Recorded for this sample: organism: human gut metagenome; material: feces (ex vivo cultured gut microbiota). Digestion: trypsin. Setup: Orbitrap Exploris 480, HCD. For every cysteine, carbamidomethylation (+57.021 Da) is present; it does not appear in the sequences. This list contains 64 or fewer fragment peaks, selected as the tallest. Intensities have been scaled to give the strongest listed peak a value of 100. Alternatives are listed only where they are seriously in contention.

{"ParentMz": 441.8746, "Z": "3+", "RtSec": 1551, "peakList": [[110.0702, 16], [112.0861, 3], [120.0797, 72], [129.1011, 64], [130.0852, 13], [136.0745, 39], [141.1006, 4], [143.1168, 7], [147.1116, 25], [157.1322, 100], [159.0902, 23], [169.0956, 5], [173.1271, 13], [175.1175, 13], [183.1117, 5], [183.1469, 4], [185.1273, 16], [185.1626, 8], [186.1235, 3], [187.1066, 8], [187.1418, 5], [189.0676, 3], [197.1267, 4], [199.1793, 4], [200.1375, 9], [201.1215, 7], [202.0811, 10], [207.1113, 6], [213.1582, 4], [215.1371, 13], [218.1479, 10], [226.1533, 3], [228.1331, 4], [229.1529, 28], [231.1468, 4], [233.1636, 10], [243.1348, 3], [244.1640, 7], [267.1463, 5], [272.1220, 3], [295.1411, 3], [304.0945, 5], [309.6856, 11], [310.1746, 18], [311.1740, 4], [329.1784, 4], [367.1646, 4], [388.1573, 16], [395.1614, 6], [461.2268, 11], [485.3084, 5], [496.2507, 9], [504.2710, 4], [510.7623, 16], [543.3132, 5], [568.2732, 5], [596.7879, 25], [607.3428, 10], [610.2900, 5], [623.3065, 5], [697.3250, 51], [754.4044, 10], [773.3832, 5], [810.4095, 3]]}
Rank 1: MGDVMGDLSSRR 90%
Modifications: none; Formula: C51H90N18O19S2; Residues whose order the peaks leave open: M5-D7, L8-R11
Labelled peaks: 175.12 y1 | 309.69 y5(2+) | 461.23 y8(2+) | 510.76 y9(2+) | 568.27 y10(2+) | 596.79 y11(2+) | 189.07 b2 | 304.09 b3 | 773.38 y7-17 | 112.09 Imm-R-17